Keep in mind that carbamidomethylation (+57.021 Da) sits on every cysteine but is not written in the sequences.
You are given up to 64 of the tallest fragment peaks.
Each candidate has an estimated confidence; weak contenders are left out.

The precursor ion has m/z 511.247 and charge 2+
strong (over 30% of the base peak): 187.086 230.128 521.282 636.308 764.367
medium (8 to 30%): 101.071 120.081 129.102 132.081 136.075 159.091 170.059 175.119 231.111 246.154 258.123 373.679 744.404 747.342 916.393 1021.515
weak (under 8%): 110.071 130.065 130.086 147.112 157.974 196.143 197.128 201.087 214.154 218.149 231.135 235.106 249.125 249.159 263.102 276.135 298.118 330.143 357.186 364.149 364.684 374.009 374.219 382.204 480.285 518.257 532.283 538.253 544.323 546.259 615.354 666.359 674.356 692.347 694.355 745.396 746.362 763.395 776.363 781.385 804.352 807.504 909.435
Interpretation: AWQDFQAR [very strong, 99%]
Mods: none | Formula: C46H64N14O13 | Calculated mass: 1020.4777 Da | Cleavages seen: 5 of 7 | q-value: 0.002 | Neutral mass: 1020.479 Da
Peak annotations:
175.12 y1
246.15 y2
521.28 y4
636.31 y5
764.37 y6
258.12 b2
357.19 y3-17
746.36 y6-18
747.34 y6-17
373.68 y6-18^2
230.13 a2
235.11 internal DF-28
263.10 internal DF
276.14 internal FQ
101.07 imm. Q
120.08 imm. F
159.09 imm. W

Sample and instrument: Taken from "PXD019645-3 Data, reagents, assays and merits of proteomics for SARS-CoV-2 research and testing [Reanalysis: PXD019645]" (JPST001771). Sample details: material: cells. The digest was prepared with trypsin. The mass spectrometer was Orbitrap Fusion Lumos.